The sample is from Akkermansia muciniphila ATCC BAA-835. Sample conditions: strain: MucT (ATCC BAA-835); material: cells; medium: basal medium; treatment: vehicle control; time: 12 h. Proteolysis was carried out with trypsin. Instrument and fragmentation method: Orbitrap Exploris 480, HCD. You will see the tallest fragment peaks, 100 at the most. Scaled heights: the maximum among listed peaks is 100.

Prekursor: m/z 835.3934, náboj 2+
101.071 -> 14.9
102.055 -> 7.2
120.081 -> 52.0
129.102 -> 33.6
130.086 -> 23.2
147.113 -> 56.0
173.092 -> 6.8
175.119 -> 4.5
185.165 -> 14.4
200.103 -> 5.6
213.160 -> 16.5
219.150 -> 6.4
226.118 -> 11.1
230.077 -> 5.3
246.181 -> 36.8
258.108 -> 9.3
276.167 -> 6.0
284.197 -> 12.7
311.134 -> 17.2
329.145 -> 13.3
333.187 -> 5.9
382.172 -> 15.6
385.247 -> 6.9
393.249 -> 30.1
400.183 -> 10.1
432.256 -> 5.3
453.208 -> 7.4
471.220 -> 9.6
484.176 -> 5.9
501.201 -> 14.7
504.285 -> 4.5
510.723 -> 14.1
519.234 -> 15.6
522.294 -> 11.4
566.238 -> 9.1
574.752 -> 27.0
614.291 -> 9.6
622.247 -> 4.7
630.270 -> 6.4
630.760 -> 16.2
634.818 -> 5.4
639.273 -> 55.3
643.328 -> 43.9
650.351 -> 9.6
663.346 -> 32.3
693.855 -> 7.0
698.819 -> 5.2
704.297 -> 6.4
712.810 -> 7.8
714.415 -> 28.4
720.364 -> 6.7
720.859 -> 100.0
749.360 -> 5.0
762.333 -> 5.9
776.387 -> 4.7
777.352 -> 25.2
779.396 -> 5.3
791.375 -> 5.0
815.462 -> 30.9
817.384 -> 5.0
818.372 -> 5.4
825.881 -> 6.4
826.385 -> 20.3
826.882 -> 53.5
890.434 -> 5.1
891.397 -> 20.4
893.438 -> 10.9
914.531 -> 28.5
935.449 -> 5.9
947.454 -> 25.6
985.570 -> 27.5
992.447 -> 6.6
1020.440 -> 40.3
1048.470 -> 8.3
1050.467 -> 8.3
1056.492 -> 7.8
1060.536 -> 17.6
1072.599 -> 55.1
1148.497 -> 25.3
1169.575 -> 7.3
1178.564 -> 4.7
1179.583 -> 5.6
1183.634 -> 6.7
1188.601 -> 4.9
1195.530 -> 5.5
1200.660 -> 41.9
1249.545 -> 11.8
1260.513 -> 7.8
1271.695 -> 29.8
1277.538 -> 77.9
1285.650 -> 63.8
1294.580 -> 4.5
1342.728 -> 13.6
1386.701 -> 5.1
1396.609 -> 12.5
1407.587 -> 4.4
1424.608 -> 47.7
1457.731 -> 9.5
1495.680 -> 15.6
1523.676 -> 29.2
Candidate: NDDRLYNEQEFVK, very high, 99%
Modifications: none
Molecular formula: C72H108N20O26
Error: -1.3 ppm
Backbone bonds with an ion: 11 of 12
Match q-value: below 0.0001
Neutral mass: 1668.772 Da
What each peak is: 101.071 [immonium Q], 102.055 [immonium E], 120.081 [immonium F], 129.102 [y1-H2O], 130.086 [y1-NH3], 147.113 [y1], 230.077 [b2], 246.181 [y2], 258.108 [internal EQ], 393.249 [y3], 484.176 [b4-NH3], 501.201 [b4], 504.285 [y4-H2O], 510.723 [b8(2+)], 522.294 [y4], 566.238 [b9-NH3(2+)], 574.752 [b9(2+)], 614.291 [b5], 630.270 [b10-H2O(2+)], 630.760 [b10-NH3(2+)], 639.273 [b10(2+)], 650.351 [y5], 663.346 [y10(2+)], 704.297 [b11-NH3(2+)], 712.810 [b11(2+)], 720.859 [y11(2+)], 749.360 [a6], 777.352 [b6], 779.396 [y6], 826.385 [precursor-H2O(2+)], 826.882 [precursor-NH3(2+)], 891.397 [b7], 893.438 [y7], 992.447 [a8], 1020.440 [b8], 1056.492 [y8], 1148.497 [b9], 1169.575 [y9], 1249.545 [a10], 1260.513 [b10-NH3], 1277.538 [b10], 1396.609 [a11], 1407.587 [b11-NH3], 1424.608 [b11], 1495.680 [a12], 1523.676 [b12]
Likely also present: EAQAAQSAVTPVLETR [z=2] - 175.119 [y1], 276.167 [y2], 329.145 [b3], 400.183 [b4], 471.220 [b5], 714.415 [y6], 815.462 [y7], 914.531 [y8], 985.570 [y9], 1072.599 [y10], 1200.660 [y11], 1271.695 [y12], 1342.728 [y13]